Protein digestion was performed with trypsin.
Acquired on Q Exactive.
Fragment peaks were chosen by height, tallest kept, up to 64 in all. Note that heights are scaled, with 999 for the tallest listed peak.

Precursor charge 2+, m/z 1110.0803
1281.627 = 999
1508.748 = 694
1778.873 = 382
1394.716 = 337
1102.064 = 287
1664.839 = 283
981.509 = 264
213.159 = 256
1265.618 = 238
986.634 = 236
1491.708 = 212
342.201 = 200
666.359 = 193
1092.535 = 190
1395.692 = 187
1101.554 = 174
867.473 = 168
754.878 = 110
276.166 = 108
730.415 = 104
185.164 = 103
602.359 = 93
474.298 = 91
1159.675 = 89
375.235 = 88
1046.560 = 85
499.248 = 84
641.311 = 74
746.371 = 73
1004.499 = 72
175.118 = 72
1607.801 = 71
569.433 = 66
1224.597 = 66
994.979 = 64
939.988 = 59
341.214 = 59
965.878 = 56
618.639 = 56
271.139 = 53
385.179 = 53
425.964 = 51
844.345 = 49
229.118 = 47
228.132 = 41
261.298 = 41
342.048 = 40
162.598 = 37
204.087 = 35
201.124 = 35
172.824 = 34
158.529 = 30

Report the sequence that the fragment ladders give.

A neutral mass of 2218.146 Da follows from the precursor at m/z 1110.0803 with charge 2+.

y series, read from the C-terminus, beginning at water plus a proton (19.018):
y1 175.118: +156.100 = R
y2 276.166: +101.048 = T
y3 375.235: +99.069 = V
y4 474.298: +99.063 = V
y5 602.359: +128.061 = Q
y6 730.415: +128.056 = Q
y7 867.473: +137.058 = H
y8 981.509: +114.036 = N
y10 1224.597: +243.088 = a gap, perhaps D + Q, or E + N, or G + W
y11 1281.627: +57.030 = G
y12 1394.716: +113.089 = L/I
y13 1508.748: +114.032 = N
y14 1607.801: +99.053 = V
y15 1664.839: +57.038 = G
y16 1778.873: +114.034 = N
From the final y ion to the whole peptide (MH+): 440.28 = a gap of unknown composition

Series: b; read from: N-terminus; start: a proton (1.007):
b2 213.159: +212.152 = a gap, perhaps L/I + V
b3 342.201: +129.042 = E

The complement of y 1778.873 lies 99.09 from b 342.201: V

What the steps support is {212.152}EVNGVNLG{243.088}NHQQVVTR; they leave the rest open. I and L are not distinguished.

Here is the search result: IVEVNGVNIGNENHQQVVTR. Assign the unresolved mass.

212.152 Da is IV, whose residues add up to 212.152.
243.088 Da is NE, whose residues add up to 243.086.
Calculated mass 2218.145 Da; observed 2218.146 Da.

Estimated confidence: high, 99%
What each peak is: 175.12 [y1+] | 185.16 [a2+] | 201.12 [VT internal] | 213.16 [b2+] | 228.13 [NI internal] | 229.12 [VE internal] | 271.14 [VNG internal] | 276.17 [y2+] | 342.20 [b3+] | 375.24 [y3+] | 385.18 [NGVN internal] | 474.30 [y4+] | 602.36 [y5+] | 641.31 [y11++] | 730.42 [y6+] | 746.37 [y13-NH3++] | 754.88 [y13++] | 867.47 [y7+] | 981.51 [y8+] | 994.98 [y18-H2O++] | 1092.54 [y9-H2O+] | 1101.55 [precursor-NH3++] | 1102.06 [precursor-NH3++ isotope] | 1224.60 [y10+] | 1281.63 [y11+] | 1394.72 [y12+] | 1491.71 [y13-NH3+] | 1508.75 [y13+] | 1607.80 [y14+] | 1664.84 [y15+] | 1778.87 [y16+]